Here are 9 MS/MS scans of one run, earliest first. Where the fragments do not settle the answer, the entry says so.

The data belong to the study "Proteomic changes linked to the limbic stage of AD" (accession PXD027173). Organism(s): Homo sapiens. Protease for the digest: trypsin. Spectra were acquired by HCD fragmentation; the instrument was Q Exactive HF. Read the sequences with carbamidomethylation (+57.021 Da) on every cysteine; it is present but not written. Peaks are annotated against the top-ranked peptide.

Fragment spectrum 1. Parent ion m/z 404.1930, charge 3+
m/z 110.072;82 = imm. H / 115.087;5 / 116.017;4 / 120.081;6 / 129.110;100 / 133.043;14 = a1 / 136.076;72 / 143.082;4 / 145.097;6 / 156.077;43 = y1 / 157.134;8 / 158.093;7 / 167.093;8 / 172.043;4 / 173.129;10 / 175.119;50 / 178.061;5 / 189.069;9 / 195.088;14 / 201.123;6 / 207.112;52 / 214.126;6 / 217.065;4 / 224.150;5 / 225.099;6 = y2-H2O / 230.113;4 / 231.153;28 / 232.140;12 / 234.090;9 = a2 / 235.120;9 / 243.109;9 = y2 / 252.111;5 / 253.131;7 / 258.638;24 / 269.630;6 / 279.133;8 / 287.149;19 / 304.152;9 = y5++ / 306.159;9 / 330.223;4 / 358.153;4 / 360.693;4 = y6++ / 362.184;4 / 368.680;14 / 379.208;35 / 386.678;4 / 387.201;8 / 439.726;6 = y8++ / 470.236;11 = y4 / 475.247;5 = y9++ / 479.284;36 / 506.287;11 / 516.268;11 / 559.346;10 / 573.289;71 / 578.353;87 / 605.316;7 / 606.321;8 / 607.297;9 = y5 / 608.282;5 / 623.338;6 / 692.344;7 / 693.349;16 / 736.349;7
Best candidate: CTAGTLHNLSH - fairly high
Modifications: only the fixed ones; Explained intensity: 19%

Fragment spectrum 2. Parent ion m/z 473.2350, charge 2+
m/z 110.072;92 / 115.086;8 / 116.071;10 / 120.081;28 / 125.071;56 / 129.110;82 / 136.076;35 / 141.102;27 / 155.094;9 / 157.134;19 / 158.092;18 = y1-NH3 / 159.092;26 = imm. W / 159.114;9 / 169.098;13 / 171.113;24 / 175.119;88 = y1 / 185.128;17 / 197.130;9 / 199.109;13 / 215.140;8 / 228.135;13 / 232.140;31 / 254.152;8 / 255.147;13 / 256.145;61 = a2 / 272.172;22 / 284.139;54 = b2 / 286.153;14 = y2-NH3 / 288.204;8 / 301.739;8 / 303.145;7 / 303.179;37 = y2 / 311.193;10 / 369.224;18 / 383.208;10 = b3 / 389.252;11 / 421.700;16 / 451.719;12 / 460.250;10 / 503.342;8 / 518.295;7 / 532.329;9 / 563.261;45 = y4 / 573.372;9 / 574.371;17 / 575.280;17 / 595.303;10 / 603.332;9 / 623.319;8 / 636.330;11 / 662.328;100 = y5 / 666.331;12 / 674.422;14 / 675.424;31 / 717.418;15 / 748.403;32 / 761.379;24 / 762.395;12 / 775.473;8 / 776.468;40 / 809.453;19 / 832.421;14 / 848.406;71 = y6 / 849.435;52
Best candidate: PWVMEQR - high
Modifications: none; Explained intensity: 34%

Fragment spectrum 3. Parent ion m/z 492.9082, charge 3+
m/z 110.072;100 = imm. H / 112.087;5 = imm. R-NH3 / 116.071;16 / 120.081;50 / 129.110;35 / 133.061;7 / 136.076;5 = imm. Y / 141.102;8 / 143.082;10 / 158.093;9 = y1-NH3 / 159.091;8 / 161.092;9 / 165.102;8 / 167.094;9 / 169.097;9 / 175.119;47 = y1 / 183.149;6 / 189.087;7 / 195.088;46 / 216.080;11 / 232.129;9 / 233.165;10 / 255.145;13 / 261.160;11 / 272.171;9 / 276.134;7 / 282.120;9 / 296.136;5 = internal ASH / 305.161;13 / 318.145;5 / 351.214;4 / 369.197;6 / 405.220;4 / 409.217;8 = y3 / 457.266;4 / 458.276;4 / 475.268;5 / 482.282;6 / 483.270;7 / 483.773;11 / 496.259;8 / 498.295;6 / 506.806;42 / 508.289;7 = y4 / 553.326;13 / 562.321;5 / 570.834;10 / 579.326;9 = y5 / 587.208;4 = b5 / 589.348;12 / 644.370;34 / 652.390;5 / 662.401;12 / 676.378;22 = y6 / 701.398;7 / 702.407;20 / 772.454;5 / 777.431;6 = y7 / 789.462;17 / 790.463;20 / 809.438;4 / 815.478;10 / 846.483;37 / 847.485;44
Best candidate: CMASHLTPAVYAR - high
Modifications: only the fixed ones; Explained intensity: 25%

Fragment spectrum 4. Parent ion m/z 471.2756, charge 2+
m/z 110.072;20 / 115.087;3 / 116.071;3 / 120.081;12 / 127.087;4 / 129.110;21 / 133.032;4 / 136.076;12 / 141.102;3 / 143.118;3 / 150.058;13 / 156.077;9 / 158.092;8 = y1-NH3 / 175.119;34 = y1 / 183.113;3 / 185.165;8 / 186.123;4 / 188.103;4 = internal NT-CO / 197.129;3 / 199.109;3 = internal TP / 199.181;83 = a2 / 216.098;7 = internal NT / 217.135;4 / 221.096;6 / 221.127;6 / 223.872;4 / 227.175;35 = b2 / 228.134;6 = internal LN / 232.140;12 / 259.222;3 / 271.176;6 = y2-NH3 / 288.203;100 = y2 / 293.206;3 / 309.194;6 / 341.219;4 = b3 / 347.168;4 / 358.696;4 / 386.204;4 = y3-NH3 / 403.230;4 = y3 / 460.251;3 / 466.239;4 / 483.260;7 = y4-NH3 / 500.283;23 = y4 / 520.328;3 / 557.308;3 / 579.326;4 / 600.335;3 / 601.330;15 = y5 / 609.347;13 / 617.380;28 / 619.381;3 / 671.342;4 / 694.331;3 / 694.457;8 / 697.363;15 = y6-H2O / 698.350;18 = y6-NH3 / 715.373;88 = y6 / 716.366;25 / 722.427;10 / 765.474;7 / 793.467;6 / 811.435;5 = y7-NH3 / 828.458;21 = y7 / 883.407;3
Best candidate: ILNTPDLR - high
Modifications: none; Explained intensity: 61%

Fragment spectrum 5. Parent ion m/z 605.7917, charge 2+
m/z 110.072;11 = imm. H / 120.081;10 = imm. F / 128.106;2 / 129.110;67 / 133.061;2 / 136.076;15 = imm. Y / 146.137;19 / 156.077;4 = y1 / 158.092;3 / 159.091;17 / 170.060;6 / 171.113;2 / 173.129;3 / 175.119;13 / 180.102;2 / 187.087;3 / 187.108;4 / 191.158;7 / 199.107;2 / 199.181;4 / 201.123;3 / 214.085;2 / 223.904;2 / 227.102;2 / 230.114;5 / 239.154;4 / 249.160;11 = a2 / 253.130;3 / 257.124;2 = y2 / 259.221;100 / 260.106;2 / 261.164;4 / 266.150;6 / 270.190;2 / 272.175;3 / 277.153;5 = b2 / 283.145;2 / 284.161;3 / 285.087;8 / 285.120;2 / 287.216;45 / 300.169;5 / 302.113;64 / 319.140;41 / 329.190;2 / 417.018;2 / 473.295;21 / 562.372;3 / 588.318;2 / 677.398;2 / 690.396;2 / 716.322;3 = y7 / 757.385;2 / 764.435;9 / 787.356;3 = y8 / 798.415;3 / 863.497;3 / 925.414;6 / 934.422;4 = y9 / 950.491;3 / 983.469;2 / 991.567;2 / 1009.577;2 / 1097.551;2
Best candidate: IYFAGTETATH - low

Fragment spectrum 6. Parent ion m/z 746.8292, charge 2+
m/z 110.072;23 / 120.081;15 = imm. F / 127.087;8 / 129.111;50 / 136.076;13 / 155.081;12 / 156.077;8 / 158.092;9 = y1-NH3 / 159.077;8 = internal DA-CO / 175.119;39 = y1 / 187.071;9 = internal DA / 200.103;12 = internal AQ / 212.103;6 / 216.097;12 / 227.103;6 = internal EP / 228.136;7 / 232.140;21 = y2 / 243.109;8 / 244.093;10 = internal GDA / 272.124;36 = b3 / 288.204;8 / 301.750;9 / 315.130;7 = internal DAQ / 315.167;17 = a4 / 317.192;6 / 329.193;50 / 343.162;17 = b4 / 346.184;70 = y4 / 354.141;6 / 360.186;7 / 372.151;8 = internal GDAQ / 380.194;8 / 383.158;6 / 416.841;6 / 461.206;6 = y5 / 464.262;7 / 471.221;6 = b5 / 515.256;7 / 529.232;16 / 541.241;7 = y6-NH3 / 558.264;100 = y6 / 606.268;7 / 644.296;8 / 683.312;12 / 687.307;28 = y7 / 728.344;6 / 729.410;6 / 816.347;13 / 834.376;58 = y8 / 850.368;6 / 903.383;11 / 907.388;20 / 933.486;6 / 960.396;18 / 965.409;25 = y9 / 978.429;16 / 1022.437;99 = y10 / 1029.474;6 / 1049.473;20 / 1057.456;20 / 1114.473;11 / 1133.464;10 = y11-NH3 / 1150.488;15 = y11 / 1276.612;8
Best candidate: VGDAQGMFEPDGGGR - high
Modifications: none; Explained intensity: 57%

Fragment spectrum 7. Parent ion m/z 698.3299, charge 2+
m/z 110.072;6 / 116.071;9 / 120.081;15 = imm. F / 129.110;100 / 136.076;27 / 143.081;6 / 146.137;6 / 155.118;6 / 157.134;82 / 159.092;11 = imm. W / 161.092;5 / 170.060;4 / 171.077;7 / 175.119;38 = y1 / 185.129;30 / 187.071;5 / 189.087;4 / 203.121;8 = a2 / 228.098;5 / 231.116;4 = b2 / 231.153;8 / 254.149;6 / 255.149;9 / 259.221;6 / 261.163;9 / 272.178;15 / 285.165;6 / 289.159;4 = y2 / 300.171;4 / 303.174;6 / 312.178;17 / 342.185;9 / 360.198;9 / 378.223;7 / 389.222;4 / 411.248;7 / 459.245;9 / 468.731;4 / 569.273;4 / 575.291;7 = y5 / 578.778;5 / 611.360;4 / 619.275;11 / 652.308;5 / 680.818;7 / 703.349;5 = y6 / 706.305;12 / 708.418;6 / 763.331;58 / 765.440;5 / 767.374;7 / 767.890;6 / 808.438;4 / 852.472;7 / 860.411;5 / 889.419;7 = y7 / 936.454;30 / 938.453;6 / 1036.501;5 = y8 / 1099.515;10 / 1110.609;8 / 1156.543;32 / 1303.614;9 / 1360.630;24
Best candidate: VMEFWQGQTNR - fairly high
Modifications: none; Explained intensity: 13%

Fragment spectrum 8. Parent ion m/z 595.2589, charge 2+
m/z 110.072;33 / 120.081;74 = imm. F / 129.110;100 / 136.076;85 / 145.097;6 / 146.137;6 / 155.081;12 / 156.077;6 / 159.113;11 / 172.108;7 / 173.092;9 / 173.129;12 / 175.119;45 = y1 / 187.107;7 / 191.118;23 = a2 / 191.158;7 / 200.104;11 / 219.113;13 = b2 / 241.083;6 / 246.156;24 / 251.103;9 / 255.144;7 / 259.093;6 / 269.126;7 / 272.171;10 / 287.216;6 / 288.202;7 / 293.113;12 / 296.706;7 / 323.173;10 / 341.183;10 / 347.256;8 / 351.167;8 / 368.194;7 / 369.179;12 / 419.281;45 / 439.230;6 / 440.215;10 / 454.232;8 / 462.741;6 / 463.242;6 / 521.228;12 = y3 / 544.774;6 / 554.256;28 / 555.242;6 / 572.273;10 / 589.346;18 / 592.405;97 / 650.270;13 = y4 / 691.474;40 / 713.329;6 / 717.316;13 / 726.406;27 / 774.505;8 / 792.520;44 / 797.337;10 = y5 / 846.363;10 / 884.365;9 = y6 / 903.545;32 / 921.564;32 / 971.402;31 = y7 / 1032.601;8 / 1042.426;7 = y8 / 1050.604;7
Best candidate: FASSFEWCR - high
Modifications: only the fixed ones; Explained intensity: 20%

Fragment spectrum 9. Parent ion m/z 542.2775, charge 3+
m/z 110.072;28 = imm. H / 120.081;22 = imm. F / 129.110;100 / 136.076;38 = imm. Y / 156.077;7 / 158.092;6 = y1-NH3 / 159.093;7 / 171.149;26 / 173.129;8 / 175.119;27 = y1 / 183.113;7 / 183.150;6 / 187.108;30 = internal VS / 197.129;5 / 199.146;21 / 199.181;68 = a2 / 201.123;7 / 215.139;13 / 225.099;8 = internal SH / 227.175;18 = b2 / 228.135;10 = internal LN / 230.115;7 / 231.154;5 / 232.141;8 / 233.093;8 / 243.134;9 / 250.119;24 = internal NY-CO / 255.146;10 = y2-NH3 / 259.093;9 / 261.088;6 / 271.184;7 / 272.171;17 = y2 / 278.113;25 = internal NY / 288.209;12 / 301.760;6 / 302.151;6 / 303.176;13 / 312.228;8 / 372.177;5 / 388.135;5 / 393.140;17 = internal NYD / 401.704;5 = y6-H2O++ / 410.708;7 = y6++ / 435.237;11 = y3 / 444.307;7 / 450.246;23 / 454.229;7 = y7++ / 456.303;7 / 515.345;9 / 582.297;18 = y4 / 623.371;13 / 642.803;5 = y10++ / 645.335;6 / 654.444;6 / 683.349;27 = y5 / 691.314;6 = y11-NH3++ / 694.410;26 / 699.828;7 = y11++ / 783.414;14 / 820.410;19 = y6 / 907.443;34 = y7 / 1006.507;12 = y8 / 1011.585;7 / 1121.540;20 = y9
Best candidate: LLNYDVSHTFYPR - high
Modifications: none; Explained intensity: 55%